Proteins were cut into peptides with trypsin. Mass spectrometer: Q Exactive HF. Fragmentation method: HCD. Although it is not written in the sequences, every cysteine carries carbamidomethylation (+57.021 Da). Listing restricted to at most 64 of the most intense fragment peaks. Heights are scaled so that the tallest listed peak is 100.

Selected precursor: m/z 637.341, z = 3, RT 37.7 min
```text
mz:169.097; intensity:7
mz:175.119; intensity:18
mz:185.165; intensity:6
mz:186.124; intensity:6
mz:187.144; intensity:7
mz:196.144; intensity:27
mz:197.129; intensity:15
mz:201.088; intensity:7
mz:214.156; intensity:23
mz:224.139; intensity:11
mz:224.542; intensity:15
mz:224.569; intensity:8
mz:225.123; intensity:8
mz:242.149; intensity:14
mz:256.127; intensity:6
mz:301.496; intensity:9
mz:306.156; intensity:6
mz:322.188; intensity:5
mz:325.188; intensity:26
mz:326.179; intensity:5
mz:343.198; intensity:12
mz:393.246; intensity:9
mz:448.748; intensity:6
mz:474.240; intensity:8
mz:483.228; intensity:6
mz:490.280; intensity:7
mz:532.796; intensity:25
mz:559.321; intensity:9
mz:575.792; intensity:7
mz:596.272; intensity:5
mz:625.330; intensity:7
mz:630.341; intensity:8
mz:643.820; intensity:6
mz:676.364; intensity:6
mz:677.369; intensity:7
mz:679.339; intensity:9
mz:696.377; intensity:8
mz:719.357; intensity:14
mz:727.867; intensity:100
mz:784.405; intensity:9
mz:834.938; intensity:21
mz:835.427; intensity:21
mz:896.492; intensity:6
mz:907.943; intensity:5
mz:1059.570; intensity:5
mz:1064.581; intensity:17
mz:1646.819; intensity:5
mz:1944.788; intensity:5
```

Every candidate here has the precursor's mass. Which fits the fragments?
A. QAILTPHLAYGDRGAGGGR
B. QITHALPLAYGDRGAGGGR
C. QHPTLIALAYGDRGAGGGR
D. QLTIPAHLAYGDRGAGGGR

QLTIPAHLAYGDRGAGGGR, labeled D.

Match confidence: confident
Identified fragments:
y1+: 175.119
y6+: 474.240
y7+: 630.341
y10++: 483.228
y13++: 643.820
y14++: 679.339
y15++: 727.867
y16++: 784.405
y17++: 834.938
b2+: 242.149
b3+: 343.198
y15-NH3++: 719.357
b2-H2O+: 224.139
b2-NH3+: 225.123
b3-H2O+: 325.188
a2+: 214.156
internal-PA: 169.097
internal-PAH: 306.156
internal-AHL: 322.188